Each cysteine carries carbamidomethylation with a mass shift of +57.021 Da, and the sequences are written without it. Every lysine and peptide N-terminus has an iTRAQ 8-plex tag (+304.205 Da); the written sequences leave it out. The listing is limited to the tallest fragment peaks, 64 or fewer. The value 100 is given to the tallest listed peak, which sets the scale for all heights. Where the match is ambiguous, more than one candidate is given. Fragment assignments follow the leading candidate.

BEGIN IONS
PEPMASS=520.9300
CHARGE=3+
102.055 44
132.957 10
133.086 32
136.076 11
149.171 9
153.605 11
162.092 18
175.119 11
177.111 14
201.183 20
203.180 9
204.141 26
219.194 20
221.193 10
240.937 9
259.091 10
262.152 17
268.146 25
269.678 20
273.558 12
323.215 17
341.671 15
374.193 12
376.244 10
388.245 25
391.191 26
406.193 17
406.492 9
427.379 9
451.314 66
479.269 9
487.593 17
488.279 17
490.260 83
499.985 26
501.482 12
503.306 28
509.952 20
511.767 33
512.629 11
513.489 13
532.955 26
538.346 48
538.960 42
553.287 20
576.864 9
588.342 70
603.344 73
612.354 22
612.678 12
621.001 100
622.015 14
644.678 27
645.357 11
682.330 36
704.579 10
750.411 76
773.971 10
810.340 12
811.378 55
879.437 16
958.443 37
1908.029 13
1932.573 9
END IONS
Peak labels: y1 at 175.119, y2 at 262.152, y3 at 391.191, y4 at 490.260, y5 at 603.344, y6 at 750.411, b2 at 553.287, b3 at 682.330, b4 at 811.378, b5 at 958.443, imm(E) at 102.055
Best match: TM[+15.9949]EEFLVESR, 99%
Modified residues: oxidation on M2
Chemical formula: C60[13C]7H109N16[15N]O23S
Mass error: -8.1 ppm
Share of listed intensity explained: 31%
Backbone bonds with an ion: 8 of 9
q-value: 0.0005
Measured neutral mass: 1559.768 Da

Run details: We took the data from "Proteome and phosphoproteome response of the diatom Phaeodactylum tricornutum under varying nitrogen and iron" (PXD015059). Material from Phaeodactylum tricornutum was analysed. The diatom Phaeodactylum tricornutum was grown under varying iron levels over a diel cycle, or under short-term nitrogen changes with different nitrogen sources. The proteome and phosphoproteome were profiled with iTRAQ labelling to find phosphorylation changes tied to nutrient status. Sample details: material: cells. The peptides come from proteins digested with trypsin. The instrument used was LTQ Orbitrap Velos.